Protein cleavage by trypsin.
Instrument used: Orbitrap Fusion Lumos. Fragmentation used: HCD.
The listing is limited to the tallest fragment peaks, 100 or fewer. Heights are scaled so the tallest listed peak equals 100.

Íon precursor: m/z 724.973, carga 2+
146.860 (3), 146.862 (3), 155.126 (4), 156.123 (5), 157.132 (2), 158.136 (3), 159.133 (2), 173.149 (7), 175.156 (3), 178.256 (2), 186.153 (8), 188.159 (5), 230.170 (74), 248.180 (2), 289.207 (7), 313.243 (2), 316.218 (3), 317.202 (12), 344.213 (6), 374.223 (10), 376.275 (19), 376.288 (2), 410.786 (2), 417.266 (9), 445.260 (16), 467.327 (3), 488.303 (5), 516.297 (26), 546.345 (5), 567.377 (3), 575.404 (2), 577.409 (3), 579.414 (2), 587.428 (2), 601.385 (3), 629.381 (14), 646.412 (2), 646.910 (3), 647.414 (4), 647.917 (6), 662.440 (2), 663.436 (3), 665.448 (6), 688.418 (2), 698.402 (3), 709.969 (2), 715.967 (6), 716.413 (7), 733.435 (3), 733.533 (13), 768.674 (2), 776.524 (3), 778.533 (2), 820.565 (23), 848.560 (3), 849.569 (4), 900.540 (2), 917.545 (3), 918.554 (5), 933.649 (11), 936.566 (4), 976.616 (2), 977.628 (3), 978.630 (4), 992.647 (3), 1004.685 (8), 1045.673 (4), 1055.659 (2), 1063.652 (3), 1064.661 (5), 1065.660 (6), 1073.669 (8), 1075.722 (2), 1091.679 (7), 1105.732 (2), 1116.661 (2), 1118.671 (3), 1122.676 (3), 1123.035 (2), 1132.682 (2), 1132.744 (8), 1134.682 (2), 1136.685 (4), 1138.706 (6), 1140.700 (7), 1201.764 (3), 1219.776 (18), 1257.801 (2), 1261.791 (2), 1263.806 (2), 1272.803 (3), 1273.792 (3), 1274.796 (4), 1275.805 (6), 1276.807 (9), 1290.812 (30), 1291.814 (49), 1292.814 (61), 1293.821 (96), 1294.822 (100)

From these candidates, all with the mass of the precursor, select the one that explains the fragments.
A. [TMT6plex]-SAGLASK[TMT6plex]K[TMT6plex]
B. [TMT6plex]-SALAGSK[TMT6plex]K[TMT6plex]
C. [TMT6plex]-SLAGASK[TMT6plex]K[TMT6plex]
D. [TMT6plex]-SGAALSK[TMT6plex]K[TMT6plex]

The answer is D, [TMT6plex]-SGAALSK[TMT6plex]K[TMT6plex]. Matched b and y fragment ions: 10 for A, 8 for B, 8 for C and 15 for D.

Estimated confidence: almost certain, 99%
Ions assigned:
* 230.170 = cleaved tag
* 289.207 = a1
* 317.202 = b1
* 374.223 = b2
* 376.275 = y1
* 417.266 = a3
* 445.260 = b3
* 467.327 = y4++
* 488.303 = a4
* 516.297 = b4
* 601.385 = a5
* 629.381 = b5
* 688.418 = a6
* 698.402 = b6-H2O
* 715.967 = prec-H2O++
* 716.413 = b6
* 733.533 = y2
* 820.565 = y3
* 933.649 = y4
* 1004.685 = y5
* 1045.673 = a7
* 1055.659 = b7-H2O
* 1073.669 = b7
* 1075.722 = y6
* 1132.744 = y7